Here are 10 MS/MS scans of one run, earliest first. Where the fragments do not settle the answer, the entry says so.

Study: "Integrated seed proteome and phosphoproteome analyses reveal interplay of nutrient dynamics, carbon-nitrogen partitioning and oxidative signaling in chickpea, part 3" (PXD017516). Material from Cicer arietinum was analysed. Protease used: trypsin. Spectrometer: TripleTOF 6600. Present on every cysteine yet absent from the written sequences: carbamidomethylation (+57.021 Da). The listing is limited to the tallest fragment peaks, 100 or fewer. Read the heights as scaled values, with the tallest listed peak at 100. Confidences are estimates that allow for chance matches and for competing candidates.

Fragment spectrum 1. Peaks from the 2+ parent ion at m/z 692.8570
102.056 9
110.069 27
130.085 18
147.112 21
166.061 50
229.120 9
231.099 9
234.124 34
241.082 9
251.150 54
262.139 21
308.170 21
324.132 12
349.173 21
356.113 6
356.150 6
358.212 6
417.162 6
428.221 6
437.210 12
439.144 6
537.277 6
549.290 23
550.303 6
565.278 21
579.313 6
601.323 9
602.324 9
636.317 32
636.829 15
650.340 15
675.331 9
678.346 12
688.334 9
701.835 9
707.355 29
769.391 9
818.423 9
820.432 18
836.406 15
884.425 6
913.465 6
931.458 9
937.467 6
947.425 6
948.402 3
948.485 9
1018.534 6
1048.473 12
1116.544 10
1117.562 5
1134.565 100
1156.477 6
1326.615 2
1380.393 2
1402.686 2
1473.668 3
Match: IHGEQLGTTVSDK 99%
Fragment assignments: 102.056 (imm E); 110.069 (imm H); 130.085 (y(1)-NH3); 147.112 (y(1)); 251.150 (b(2)); 262.139 (y(2)); 308.170 (b(3)); 349.173 (y(3)); 437.210 (b(4)); 537.277 (a(5)); 549.290 (y(5)); 565.278 (b(5)); 636.317 (y(12) 2+); 650.340 (y(6)); 678.346 (b(6)); 707.355 (y(7)); 818.423 (b(8)-H2O); 820.432 (y(8)); 931.458 (y(9)-NH3); 937.467 (b(9)); 948.485 (y(9)); 1018.534 (b(10)-H2O); 1116.544 (y(11)-H2O); 1134.565 (y(11))

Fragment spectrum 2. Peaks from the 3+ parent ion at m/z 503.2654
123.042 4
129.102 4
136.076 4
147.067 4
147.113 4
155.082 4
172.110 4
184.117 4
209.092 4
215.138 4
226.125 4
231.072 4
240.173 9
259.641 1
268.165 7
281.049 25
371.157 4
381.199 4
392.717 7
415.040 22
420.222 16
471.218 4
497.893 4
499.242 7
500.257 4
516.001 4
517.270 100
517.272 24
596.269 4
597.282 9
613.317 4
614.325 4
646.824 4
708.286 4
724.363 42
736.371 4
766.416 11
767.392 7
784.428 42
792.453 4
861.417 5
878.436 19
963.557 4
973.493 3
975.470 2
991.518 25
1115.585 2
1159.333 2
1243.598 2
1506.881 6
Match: KPGSEPQPGIPTGSR 90%
Fragment assignments: 155.082 (internal PG); 268.165 (internal PGI); 371.157 (internal PGSE); 392.717 (y(8) 2+); 420.222 (y(4)); 499.242 (b(5)); 517.272 (y(5)); 596.269 (internal PGSEPQ); 613.317 (y(12) 2+); 724.363 (b(7)); 766.416 (y(8)-H2O); 767.392 (y(8)-NH3); 784.428 (y(8)); 861.417 (b(9)-NH3); 878.436 (b(9)); 973.493 (b(10)-H2O); 991.518 (b(10))

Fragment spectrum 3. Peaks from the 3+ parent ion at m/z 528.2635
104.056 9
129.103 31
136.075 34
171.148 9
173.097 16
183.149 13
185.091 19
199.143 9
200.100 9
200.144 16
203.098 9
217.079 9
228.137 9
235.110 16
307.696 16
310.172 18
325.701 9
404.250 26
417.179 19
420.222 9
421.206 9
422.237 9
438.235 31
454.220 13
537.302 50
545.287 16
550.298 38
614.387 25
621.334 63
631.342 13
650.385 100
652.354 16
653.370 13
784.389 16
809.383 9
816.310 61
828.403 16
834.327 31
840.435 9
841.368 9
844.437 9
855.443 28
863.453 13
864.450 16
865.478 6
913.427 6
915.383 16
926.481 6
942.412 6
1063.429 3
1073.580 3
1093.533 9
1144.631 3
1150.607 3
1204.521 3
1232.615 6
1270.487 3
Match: ETMKDNDVLVQYK 99%
Fragment assignments: 129.103 (y(1)-H2O); 136.075 (imm Y); 310.172 (y(2)); 325.701 (y(5) 2+); 420.222 (y(3)-H2O); 421.206 (y(3)-NH3); 438.235 (y(3)); 537.302 (y(4)); 650.385 (y(5)); 816.310 (b(7)-H2O); 834.327 (b(7)); 915.383 (b(8)-H2O); 1093.533 (y(9))

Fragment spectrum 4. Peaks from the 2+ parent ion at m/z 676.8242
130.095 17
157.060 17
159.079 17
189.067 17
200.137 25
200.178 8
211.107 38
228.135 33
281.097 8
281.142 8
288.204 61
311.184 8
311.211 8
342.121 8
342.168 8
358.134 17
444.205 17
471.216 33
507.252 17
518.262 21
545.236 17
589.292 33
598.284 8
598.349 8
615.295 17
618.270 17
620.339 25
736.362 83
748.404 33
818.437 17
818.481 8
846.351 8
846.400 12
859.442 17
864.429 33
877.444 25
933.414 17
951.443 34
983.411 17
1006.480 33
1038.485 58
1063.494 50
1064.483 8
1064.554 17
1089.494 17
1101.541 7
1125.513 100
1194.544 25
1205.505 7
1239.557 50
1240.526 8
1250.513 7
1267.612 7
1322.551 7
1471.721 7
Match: INSSSQFADDIR 99%
Fragment assignments: 200.137 (a(2)); 211.107 (b(2)-NH3); 228.135 (b(2)); 288.204 (y(2)); 471.216 (b(5)-H2O); 518.262 (y(4)); 589.292 (y(5)); 736.362 (y(6)); 846.400 (y(7)-H2O); 864.429 (y(7)); 933.414 (b(9)-NH3); 951.443 (y(8)); 1038.485 (y(9)); 1125.513 (y(10)); 1239.557 (y(11))

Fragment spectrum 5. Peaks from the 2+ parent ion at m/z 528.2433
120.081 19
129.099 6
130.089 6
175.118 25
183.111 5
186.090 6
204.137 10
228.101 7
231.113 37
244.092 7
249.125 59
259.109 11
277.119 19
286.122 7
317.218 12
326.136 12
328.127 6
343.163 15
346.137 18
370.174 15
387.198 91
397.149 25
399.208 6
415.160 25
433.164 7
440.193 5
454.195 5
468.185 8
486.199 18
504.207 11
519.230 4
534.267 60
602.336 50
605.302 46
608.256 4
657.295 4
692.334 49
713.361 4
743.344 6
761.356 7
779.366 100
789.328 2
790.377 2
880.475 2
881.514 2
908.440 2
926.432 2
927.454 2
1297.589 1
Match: EFSSAFPDR 99%
Fragment assignments: 120.081 (imm F); 175.118 (y(1)); 249.125 (a(2)); 259.109 (b(2)-H2O); 277.119 (b(2)); 346.137 (b(3)-H2O); 370.174 (y(3)-NH3); 387.198 (y(3)); 433.164 (b(4)-H2O); 504.207 (b(5)-H2O); 519.230 (precursor-H2O 2+); 534.267 (y(4)); 605.302 (y(5)); 692.334 (y(6)); 761.356 (y(7)-H2O); 779.366 (y(7)); 926.432 (y(8))

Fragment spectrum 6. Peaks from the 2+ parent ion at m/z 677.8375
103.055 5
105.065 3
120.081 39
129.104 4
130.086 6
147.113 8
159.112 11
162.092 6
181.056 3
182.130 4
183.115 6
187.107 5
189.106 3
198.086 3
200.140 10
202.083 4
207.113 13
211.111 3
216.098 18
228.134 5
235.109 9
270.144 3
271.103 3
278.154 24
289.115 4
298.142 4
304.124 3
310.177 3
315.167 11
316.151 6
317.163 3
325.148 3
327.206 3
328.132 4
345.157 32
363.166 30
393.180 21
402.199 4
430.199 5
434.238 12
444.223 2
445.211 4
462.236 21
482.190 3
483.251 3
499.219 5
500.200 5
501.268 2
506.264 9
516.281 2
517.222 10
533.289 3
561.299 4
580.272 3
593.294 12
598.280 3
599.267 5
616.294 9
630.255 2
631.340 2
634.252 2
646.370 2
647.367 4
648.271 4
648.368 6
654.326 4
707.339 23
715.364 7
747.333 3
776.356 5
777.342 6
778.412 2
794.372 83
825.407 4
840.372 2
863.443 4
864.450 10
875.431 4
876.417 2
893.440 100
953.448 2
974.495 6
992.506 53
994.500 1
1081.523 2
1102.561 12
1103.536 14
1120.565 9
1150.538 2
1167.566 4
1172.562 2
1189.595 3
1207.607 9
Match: FSQVVSNSLDMK 99%
Fragment assignments: 120.081 (imm F); 130.086 (y(1)-NH3); 147.113 (y(1)); 159.112 (internal VS-CO); 187.107 (internal VS); 198.086 (internal SQ-H2O); 200.140 (internal QV-CO); 202.083 (internal SN); 207.113 (a(2)); 216.098 (internal SQ); 228.134 (internal QV); 235.109 (b(2)); 271.103 (internal SNS-H2O); 278.154 (y(2)); 289.115 (internal SNS); 298.142 (internal SLD-H2O); 315.167 (internal SQV); 316.151 (internal SLD); 345.157 (b(3)-H2O); 363.166 (b(3)); 393.180 (y(3)); 402.199 (internal SNSL); 434.238 (a(4)); 444.223 (b(4)-H2O); 445.211 (b(4)-NH3); 462.236 (b(4)); 506.264 (y(4)); 561.299 (b(5)); 593.294 (y(5)); 707.339 (y(6)); 776.356 (y(7)-H2O); 777.342 (y(7)-NH3); 794.372 (y(7)); 875.431 (y(8)-H2O); 876.417 (y(8)-NH3); 893.440 (y(8)); 974.495 (y(9)-H2O); 992.506 (y(9)); 1102.561 (y(10)-H2O); 1103.536 (y(10)-NH3); 1120.565 (y(10)); 1189.595 (y(11)-H2O); 1207.607 (y(11))

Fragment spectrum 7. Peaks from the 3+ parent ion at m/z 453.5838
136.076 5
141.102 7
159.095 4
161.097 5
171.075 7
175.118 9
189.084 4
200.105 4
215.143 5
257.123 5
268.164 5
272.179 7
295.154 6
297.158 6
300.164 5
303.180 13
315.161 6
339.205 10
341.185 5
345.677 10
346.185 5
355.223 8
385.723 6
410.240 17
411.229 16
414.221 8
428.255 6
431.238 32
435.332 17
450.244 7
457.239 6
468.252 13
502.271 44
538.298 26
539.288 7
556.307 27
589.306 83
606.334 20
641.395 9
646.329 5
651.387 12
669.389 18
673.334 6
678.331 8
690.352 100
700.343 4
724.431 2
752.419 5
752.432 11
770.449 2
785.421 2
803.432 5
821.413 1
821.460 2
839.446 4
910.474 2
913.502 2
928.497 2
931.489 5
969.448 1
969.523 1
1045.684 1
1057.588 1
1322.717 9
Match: QSVLGAITSAQQR 99%
Fragment assignments: 171.075 (internal TS-H2O); 175.118 (y(1)); 189.084 (internal TS); 257.123 (internal QQ); 295.154 (y(5) 2+); 297.158 (b(3)-H2O); 303.180 (y(2)); 315.161 (b(3)); 345.677 (y(6) 2+); 410.240 (b(4)-H2O); 411.229 (b(4)-NH3); 428.255 (b(4)); 431.238 (y(3)); 457.239 (y(9)-H2O 2+); 468.252 (b(5)-NH3); 502.271 (y(4)); 538.298 (b(6)-H2O); 539.288 (b(6)-NH3); 556.307 (b(6)); 589.306 (y(5)); 641.395 (a(7)); 651.387 (b(7)-H2O); 669.389 (b(7)); 673.334 (y(6)-NH3); 690.352 (y(6)); 752.432 (b(8)-H2O); 770.449 (b(8)); 785.421 (y(7)-H2O); 803.432 (y(7)); 839.446 (b(9)-H2O); 913.502 (y(9)-H2O); 928.497 (b(10)); 931.489 (y(9))

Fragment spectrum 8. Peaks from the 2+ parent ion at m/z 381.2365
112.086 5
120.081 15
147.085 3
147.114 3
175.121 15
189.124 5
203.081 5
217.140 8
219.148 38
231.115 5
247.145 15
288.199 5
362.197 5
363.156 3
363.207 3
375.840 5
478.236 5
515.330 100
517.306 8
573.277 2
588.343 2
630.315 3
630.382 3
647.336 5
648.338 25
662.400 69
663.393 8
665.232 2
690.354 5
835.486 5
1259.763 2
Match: VFVAAVR 75%
Fragment assignments: 112.086 (imm R-NH3); 120.081 (imm F); 175.121 (y(1)); 219.148 (a(2)); 247.145 (b(2)); 515.330 (y(5)); 662.400 (y(6))

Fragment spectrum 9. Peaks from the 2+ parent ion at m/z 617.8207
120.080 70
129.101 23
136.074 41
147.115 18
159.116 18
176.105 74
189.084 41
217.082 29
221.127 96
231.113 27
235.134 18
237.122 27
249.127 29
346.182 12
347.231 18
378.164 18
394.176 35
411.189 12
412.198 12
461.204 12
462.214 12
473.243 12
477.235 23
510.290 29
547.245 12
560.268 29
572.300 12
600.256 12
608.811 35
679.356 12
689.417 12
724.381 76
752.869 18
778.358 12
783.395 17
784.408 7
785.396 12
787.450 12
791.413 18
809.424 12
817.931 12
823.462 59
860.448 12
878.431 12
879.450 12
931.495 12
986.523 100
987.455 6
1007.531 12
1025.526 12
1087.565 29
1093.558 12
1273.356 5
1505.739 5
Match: FTYVDVYTVK 99%
Fragment assignments: 120.080 (imm F); 136.074 (imm Y); 147.115 (y(1)); 221.127 (a(2)); 231.113 (b(2)-H2O); 249.127 (b(2)); 347.231 (y(3)); 394.176 (b(3)-H2O); 477.235 (internal YVDV); 510.290 (y(4)); 608.811 (precursor-H2O 2+); 724.381 (y(6)); 823.462 (y(7)); 986.523 (y(8)); 1087.565 (y(9))

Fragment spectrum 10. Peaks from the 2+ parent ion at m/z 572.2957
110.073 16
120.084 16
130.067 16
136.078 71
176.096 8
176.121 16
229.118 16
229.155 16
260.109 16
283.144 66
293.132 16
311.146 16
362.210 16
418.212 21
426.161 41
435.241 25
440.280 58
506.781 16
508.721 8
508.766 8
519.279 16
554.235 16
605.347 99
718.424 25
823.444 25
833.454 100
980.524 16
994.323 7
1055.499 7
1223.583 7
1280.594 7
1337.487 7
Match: YFDLGLPYR 99%
Fragment assignments: 120.084 (imm F); 136.078 (imm Y); 229.118 (internal DL); 283.144 (a(2)); 293.132 (b(2)-H2O); 418.212 (y(3)-NH3); 426.161 (b(3)); 435.241 (y(3)); 605.347 (y(5)); 718.424 (y(6)); 833.454 (y(7)); 980.524 (y(8))